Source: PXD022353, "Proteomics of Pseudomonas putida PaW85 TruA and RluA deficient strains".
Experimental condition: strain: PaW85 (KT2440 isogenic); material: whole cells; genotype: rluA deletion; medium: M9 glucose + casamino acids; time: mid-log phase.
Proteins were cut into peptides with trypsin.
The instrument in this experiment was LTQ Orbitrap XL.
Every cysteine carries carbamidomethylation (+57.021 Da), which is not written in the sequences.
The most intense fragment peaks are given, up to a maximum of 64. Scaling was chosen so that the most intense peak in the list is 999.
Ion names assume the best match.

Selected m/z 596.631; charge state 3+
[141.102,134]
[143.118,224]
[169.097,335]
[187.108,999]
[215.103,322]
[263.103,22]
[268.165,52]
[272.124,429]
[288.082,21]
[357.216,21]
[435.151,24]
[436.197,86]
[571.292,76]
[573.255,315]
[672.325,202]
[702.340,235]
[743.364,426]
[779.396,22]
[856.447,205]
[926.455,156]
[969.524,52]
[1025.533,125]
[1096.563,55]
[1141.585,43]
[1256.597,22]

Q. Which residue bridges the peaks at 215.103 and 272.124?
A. Taking the difference yields 57.021, in agreement with glycine (G), residue mass 57.021.

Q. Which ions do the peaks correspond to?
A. 436.197 y3 +TCR; 573.255 y4 +H; 672.325 y5 +V; 743.364 y6 +A; 856.447 y7 +L; 969.524 y8 +L; 1141.585 y10 +GD; 571.292 y10^2; 1256.597 y11 +D; 702.340 y12^2 +F; 215.103 b2 +DV; 272.124 b3 +G; 187.108 a2; 263.103 int(FD); 288.082 int(DGD); 435.151 int(FDGD)

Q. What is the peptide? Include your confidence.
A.
1) DVGIFDGDLLAVHTCR 0.99